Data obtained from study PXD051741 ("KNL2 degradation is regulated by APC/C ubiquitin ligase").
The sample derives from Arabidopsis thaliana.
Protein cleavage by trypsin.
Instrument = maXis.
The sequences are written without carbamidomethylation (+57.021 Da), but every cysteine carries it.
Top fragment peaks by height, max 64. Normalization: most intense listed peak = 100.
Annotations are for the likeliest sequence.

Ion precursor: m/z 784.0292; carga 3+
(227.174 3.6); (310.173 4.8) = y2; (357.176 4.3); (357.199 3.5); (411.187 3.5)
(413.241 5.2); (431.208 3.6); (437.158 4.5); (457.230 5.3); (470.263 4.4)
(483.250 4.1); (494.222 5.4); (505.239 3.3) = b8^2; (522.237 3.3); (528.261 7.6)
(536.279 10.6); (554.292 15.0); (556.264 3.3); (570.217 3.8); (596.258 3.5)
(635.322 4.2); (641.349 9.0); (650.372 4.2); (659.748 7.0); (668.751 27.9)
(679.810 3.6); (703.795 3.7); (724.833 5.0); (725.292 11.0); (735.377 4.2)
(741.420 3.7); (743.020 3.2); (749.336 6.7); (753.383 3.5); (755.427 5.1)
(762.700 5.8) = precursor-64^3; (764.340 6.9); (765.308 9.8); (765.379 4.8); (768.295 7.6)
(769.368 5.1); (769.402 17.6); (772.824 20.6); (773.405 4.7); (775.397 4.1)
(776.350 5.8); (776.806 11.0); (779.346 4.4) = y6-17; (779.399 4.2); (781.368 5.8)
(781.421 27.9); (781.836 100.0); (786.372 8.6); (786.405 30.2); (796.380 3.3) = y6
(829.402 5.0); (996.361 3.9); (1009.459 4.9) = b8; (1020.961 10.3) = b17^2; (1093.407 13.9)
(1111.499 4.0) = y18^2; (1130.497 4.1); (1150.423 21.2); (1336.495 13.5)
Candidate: KTFDM[+15.9949]IQEISESENKEDYK (prob. 60%); or another sequence or form (prob. 40%)
Observed mass: 2349.066 Da